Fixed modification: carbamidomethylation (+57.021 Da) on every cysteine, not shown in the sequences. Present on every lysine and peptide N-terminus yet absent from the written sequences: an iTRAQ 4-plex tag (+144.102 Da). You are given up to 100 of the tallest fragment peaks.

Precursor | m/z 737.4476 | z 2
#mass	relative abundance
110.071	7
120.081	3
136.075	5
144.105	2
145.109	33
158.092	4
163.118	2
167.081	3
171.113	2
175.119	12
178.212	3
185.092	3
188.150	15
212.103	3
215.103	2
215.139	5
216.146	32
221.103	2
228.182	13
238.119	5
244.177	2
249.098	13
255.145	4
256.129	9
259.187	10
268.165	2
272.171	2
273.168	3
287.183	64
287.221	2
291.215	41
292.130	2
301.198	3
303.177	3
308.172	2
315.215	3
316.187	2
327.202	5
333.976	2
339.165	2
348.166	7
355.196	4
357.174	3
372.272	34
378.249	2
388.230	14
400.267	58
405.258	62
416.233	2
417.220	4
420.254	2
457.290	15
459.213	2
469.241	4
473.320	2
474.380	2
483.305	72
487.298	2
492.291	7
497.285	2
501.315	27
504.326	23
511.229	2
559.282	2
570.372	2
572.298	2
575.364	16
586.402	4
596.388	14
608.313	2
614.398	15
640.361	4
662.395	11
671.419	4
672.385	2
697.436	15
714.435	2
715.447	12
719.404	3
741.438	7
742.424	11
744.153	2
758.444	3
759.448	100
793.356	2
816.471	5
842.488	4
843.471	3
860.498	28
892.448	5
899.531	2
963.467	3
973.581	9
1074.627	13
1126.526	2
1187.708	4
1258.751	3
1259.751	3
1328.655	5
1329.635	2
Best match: AALTLTPSAVNK
Match confidence: very high
Theoretical neutral mass: 1472.8806 Da
Precursor error: +0.0 ppm
Explained intensity: 79%
Observed mass: 1472.881 Da
Residues the ladder does not order: none
Peaks accounted for: 145.109 [tag ion], 167.081 [int. PS-H2O], 171.113 [int. AV], 185.092 [int. PS], 188.150 [a1+], 215.139 [int. LT], 216.146 [b1+], 238.119 [int. PSA-H2O], 256.129 [int. PSA], 259.187 [a2+], 287.183 [b2+], 291.215 [y1+], 316.187 [int. TLT], 355.196 [int. PSAV], 357.174 [int. TPSA], 372.272 [a3+], 388.230 [y2-NH3+], 400.267 [b3+], 405.258 [y2+], 469.241 [int. PSAVN], 473.320 [a4+], 483.305 [b4-H2O+], 487.298 [y8++], 501.315 [b4+], 504.326 [y3+], 575.364 [y4+], 586.402 [a5+], 596.388 [b5-H2O+], 614.398 [b5+], 662.395 [y5+], 697.436 [b6-H2O+], 715.447 [b6+], 741.438 [y6-H2O+], 742.424 [y6-NH3+], 759.448 [y6+], 842.488 [y7-H2O+], 843.471 [y7-NH3+], 860.498 [y7+], 899.531 [b8+], 973.581 [y8+], 1074.627 [y9+], 1187.708 [y10+], 1258.751 [y11+], 1259.751 [y11+ iso1]

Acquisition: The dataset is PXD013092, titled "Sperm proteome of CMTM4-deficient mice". Origin (species): Mus musculus. Conditions of this sample: material: sperm; itraq mix: Cmtm4 knockout and wild type. Proteins were proteolysed with trypsin. What were the spectra measured on? Q Exactive.